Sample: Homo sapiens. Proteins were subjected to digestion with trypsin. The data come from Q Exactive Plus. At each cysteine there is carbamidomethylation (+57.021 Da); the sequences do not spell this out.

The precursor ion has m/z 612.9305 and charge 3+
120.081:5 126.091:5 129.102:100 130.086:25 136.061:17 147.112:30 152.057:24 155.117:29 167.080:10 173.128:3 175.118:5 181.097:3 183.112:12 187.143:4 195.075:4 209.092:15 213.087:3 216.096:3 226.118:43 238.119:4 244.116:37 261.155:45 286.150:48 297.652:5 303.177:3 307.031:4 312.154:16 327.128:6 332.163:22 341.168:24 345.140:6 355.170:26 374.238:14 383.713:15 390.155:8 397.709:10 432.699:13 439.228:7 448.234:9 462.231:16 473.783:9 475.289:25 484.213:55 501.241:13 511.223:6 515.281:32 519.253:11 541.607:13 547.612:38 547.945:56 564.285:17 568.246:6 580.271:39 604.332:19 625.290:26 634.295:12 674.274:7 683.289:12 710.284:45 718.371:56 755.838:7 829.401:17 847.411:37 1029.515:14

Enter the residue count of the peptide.
Peptide length = 14 residues.

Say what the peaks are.
y_1 at 147.112; y_2 at 261.155; y_3 at 374.238; y_4 at 475.289; y_5 at 604.332; y_6 at 718.371; y_7 at 847.411; b_2 at 286.150; b_5 at 710.284; y_1-H2O at 129.102; y_1-NH3 at 130.086; y_7-H2O at 829.401; y_9-H3PO4 at 1029.515; b_3-H3PO4 at 355.170; b_4-H3PO4 at 484.213; b_6-H3PO4^2 at 390.155; b_8-H3PO4^2 at 511.223; b_9-H3PO4^2 at 568.246; b_11-H3PO4^2 at 683.289; prec-H3PO4^3 at 580.271; internal NET-H2O at 327.128; internal NET at 345.140

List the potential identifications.
RES(+79.97)EKS(+79.97)LENETLNK (99%)